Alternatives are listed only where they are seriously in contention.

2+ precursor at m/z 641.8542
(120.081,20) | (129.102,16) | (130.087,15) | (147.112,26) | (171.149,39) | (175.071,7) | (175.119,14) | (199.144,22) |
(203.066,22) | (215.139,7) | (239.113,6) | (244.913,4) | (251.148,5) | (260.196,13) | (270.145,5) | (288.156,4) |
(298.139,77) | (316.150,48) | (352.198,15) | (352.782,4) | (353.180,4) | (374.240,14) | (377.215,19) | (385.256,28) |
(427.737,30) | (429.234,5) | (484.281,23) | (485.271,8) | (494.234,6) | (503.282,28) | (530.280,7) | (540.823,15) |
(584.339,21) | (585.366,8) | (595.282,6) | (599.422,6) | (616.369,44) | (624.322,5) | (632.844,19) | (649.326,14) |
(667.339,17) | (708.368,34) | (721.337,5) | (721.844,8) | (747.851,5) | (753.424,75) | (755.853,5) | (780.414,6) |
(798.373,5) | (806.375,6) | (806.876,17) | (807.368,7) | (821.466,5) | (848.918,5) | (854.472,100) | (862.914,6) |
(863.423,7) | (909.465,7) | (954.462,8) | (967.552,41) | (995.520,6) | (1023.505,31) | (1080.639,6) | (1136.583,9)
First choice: DSLLTHIQ[+0.9840]NLK (very strong, 98%)
Mods: deamidation on Q8 | Precursor mass error: +0.8 ppm | Protein's organism: Homo sapiens | Residues whose order the peaks leave open: none
Annotated peaks:
y1-H2O: 129.10
y1-NH3: 130.09
y1: 147.11
a2: 175.07
b2: 203.07
internal-LT: 215.14
internal-TH: 239.11
internal-HI: 251.15
y2: 260.20
a3: 288.16
b3-H2O: 298.14
b3: 316.15
internal-LTH: 352.20
y3: 374.24
y6 2+: 377.22
y7 2+: 427.74
b4: 429.23
y8 2+: 484.28
y4-H2O: 485.27
internal-HIQ[+0.9840]N: 494.23
y4: 503.28
b5: 530.28
y9 2+: 540.82
y10 2+: 584.34
y5: 616.37
p-H2O 2+: 632.84
b6-H2O: 649.33
b6: 667.34
y6: 753.42
y7: 854.47
b8: 909.47
y8: 967.55
a9: 995.52
b9: 1023.51
y9: 1080.64
b10: 1136.58

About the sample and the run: Sampled organism(s): Homo sapiens. Sample conditions: run type: fraction series; strain: HEK293; material: cells; fraction: 19. Peptides were produced with trypsin as the protease. MS2 fragmentation method: HCD.